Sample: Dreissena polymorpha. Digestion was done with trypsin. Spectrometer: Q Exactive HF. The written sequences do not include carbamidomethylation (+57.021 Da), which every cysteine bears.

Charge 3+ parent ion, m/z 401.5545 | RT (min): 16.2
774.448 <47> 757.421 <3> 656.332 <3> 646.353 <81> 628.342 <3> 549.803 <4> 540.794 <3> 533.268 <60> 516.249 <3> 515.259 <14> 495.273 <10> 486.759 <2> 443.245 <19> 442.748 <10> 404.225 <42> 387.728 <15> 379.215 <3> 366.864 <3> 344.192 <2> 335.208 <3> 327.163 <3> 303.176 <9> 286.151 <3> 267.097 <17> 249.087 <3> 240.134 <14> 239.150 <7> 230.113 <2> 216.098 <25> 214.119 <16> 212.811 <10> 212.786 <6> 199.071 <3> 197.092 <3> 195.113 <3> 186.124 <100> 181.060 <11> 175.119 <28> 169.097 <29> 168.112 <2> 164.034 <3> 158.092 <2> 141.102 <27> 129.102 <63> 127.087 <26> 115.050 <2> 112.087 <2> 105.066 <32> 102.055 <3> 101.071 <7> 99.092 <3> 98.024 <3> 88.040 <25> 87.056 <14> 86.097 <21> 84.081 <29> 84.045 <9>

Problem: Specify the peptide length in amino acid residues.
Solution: 10 residues.

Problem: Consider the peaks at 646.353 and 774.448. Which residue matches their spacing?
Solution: Here the gap is 128.095, a match for lysine (K) with its residue mass of 128.095.

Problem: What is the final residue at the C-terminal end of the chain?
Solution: Arginine, R.

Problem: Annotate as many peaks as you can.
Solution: y1 +R = 175.119; y2 +Q = 303.176; y3 +T = 404.225; y4 +E = 533.268; y5 +L = 646.353; y6 +K = 774.448; y6^2 = 387.728; y8^2 +SQ = 495.273; b2 +NV = 214.119; y1-NH3 = 158.092; y2-NH3 = 286.151; y4-H2O = 515.259; y5-H2O = 628.342; y6-NH3 = 757.421; y6-NH3^2 = 379.215; y7-H2O^2 = 442.748; y7-NH3^2 = 443.245; y8-NH3^2 = 486.759; b2-NH3 = 197.092; a1 = 87.056; a2 = 186.124; internal SQ = 216.098; internal TQ = 230.113; internal SQK = 344.192; imm(E-H2O) = 84.045; imm(K-NH3) = 84.081; imm(L/I) = 86.097; imm(Q) = 101.071; imm(E) = 102.055; imm(R-NH3) = 112.087

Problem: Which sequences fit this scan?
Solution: NVSQKLETQR - firm

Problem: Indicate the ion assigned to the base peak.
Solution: The identity of the m/z 186.124 peak is a2: the first 2 residues (NV), charge 1+, minus CO.

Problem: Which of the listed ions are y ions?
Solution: y1, y2, y3, y4, y5, y6 and y8.